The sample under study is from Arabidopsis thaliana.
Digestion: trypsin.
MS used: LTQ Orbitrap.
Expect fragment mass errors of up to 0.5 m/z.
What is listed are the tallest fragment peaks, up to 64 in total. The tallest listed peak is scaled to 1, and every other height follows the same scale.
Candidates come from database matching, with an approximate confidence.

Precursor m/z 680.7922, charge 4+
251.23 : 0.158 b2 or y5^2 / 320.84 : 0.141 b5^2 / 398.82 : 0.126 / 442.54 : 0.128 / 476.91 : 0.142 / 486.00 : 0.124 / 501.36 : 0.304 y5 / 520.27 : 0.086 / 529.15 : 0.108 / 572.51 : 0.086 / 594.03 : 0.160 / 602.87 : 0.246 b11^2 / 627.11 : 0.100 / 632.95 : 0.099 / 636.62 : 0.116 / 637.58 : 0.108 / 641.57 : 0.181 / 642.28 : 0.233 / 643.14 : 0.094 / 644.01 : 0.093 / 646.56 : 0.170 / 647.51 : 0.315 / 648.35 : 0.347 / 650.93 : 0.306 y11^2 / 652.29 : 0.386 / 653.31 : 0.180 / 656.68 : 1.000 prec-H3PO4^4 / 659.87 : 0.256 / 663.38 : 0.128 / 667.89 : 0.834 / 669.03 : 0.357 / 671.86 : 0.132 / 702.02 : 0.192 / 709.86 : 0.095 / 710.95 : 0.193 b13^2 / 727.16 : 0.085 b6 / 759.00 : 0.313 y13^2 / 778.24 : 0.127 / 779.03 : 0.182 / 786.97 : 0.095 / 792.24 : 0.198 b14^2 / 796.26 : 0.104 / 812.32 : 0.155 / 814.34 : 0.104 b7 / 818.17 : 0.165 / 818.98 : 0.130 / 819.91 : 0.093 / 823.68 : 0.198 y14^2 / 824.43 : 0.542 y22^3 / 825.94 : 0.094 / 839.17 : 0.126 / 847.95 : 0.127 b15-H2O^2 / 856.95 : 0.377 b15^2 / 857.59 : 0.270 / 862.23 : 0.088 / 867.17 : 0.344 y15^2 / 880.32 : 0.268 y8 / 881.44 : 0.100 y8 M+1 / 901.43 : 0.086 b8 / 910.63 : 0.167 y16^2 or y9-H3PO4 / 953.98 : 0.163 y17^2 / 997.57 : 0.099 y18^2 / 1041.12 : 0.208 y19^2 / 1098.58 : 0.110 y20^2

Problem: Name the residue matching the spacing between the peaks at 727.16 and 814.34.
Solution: The gap comes to 87.18. The residue that fits is serine (S), residue mass 87.03.

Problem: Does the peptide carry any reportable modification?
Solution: Yes. Modification list: phosphorylation on S19.

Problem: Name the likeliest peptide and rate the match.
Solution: IHHHDSSSSSESEYEKPDS[Phospho]PSAVK
Confidence in the match: probable, 95%

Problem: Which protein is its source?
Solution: Reticulon-like protein B5 (RTNLB5, O82352), residues 23 to 46 (shared; other genes: 1).